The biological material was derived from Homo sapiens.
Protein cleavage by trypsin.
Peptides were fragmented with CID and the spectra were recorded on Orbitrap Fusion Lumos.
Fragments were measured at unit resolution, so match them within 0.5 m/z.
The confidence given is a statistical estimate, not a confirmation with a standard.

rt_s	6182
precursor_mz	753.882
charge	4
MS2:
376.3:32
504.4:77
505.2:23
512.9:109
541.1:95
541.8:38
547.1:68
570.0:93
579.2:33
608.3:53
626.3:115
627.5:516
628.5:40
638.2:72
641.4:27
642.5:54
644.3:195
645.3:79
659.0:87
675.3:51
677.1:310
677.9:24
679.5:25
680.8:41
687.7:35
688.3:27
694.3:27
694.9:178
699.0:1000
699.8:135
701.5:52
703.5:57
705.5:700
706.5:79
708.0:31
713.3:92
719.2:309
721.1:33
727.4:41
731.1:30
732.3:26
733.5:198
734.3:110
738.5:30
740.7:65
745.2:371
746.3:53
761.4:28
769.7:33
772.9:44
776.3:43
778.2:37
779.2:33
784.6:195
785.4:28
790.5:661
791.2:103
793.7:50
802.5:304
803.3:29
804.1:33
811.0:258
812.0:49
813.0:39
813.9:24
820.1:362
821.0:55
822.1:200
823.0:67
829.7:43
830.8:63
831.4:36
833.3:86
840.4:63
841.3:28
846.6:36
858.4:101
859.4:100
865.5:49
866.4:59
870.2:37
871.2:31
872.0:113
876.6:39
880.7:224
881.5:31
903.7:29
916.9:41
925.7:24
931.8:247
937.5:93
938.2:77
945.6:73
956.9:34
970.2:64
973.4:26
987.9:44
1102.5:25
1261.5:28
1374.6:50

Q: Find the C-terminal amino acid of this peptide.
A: It is lysine (K).

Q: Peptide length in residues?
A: The peptide has 25 residues.

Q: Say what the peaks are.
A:
ion	m/z
y1 +K[TMT6plex]	376.3
y4 +PFI	733.5
y7^2 +PGH	512.9
y8^2 +N	570.0
y9^2 +D	627.5
y10^2 +V	677.1
y11^2 +G	705.5
y13^2 +QT	820.1
y14^2 +I	876.6
y17^3 +DQC[Carbamidomethyl]	719.2
y19^3 +TL	790.5
b6	644.3
b7 +T	745.2
b8 +L	858.4
b9 +D	973.4
b11 +QC[Carbamidomethyl]	1261.5
b12 +I	1374.6
b14^2 +QT	802.5
b16^2 +GV	880.7
y13-H2O^2	811.0
b6-H2O	626.3
b8-H2O	840.4
b15-H2O^2	822.1
b6 13C	645.3
b7 13C	746.3
b8-H2O 13C	841.3

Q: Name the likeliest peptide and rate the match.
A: TTPTGWTLDQC[Carbamidomethyl]IQTGVDNPGHPFIK[TMT6plex]
Reliability: almost certain, 99%

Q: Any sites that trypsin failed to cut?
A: None.

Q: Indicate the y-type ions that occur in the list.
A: y1, y4, y7, y8, y9, y10, y11, y13, y14, y17 and y19.